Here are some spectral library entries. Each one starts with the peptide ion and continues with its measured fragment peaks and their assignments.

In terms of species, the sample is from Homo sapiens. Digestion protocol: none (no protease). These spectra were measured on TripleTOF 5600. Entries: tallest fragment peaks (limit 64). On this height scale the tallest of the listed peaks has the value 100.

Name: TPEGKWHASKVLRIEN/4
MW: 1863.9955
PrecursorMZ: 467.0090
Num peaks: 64
110.070 5 immonium H
129.100 11
133.056 6 y1
153.100 2
171.109 4 a2
186.116 2
199.106 8 b2
209.098 2
209.105 3
216.135 3
227.102 5
253.160 3
324.151 3
385.246 2
462.748 3 precursor-NH3⁴⁺
505.333 3
513.297 3 y13³⁺
531.285 3 y4
531.295 2
531.308 3
627.341 3
627.350 3 y5-NH3
627.357 2
627.365 2
627.373 4
644.354 2
644.364 6
644.376 5 y5
644.383 3
644.390 7
644.403 2
726.418 4 y6-NH3
735.368 3 int(PEGKWH)
743.437 2 y6
743.448 3
743.460 4
871.537 2 y7
882.517 3
924.016 3
933.444 4
941.573 3 y8-NH3
958.550 2
958.564 2 y8
1012.571 3 y9-NH3
1012.590 2
1029.599 2 y9
1029.612 2
1051.650 2
1165.637 3
1520.844 2 y13-NH3
1537.879 2 y13
1537.919 2
1631.866 4
1631.904 7
1648.925 8 y14-H2O
1666.927 6 y14
1666.952 3
1732.965 4 b15
1746.955 7 y15-NH3
1763.963 31 y15
1763.989 6
1847.018 8
1865.019 100 precursor
1865.393 9
Chance of being right: 0.99

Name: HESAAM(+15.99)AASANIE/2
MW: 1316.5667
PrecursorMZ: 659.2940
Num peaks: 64
110.069 14 immonium H
169.130 13
177.086 15
197.127 12
200.137 19
261.140 27 y2
267.103 17 b2
273.106 13
322.132 23 b6²⁺
373.216 17
393.168 14 b8²⁺
496.212 18 b5
496.222 21
496.238 17
585.758 25
585.767 29 b12²⁺
585.777 24
585.790 18
643.247 55 b6
643.260 38
643.280 16
714.278 29
714.293 37 b7
714.306 29
721.326 13 b8-CH4SO
785.322 37 b8
785.335 34
785.350 19
854.353 15 b9-H2O
854.371 17
872.333 16
872.366 21 b9
925.399 13 b10-H2O
935.507 17
943.405 21 b10
943.440 20
1031.524 15
1039.436 15 b11-H2O
1057.422 52
1057.445 74 b11
1057.460 79
1057.496 17
1057.509 12
1170.528 19 b12
1263.732 13
1299.560 15
1299.605 12
1316.680 23
1316.725 100
1316.751 35
1376.787 15
1471.863 17
1472.844 13
1489.799 14
1489.864 14
1584.886 23
1584.897 15
1584.920 45
1602.887 18
1602.919 33
1602.924 32
1602.940 31
1799.012 25
1799.031 22
Chance of being right: 0.99

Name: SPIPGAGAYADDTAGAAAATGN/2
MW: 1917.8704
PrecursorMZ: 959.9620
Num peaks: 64
133.058 19 y1
138.050 57
173.071 16
204.084 54
223.133 18
245.109 19
251.130 26
283.128 30
291.139 24 y3
298.179 30 b3
300.162 16
316.155 16
323.180 16
344.172 68 y4-H2O
352.178 17
354.187 29 int(PGAGA)
356.181 38
362.166 17 y4
366.143 35
401.167 22
415.172 21
425.217 18
433.201 30 y5
451.208 24
459.214 29
487.180 26
489.257 22
504.251 25 y6
513.275 19
517.237 19
539.295 19
588.284 30
608.780 19
635.293 27
651.336 27 b8
672.855 20
686.347 22
703.333 28 y9
708.327 24
759.450 16
772.339 17
779.364 21
800.385 33
814.444 37 b9
818.383 25
828.421 17
885.450 21 b10
891.318 17
938.411 20
941.531 30
975.443 41
990.497 27
1115.531 22 b12
1189.536 19
1198.573 33 b13-H2O
1260.554 19
1287.620 24 b14
1308.637 25
1344.656 100 b15
1415.665 25 b16
1423.745 20
1486.730 45 b17
1880.896 35
1900.935 17
Chance of being right: 0.99